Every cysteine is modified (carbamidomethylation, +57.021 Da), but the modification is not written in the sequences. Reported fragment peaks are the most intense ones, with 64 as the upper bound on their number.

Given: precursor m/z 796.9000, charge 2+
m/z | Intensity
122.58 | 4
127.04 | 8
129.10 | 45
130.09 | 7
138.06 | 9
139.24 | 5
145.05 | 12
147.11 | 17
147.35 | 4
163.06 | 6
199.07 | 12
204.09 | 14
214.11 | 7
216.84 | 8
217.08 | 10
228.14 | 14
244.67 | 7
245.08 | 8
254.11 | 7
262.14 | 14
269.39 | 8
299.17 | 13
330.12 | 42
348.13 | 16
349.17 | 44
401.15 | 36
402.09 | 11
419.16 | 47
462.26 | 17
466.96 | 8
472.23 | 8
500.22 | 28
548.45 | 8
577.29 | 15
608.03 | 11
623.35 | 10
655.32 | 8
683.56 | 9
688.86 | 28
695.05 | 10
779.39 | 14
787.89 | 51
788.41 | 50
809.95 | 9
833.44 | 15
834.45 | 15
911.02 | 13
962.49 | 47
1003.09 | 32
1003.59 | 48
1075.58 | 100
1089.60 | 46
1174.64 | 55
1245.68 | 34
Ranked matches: {"ESMAVLEKQDISDK": "99%"}
Theoretical neutral mass: 1591.7763 Da
Mass error: +5.7 ppm
From protein: Calcium-binding protein 39 (CAB39, Q9Y376)
Residues the ladder does not order: E1-S2, K8-Q9
Peak labels: 129.10: y1-H2O; 130.09: y1-NH3; 147.11: y1; 199.07: b2-H2O; 217.08: b2; 262.14: y2; 330.12: b3-H2O; 348.13: b3; 349.17: y3; 401.15: b4-H2O; 419.16: b4; 462.26: y4; 500.22: b5-H2O; 577.29: y5; 623.35: y11++; 688.86: y12++; 787.89: precursor-H2O++; 833.44: y7; 834.45: y7 iso1; 962.49: y8; 1075.58: y9; 1174.64: y10; 1245.68: y11

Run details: Organism of origin: Homo sapiens. For digestion, trypsin was used. These are HCD spectra.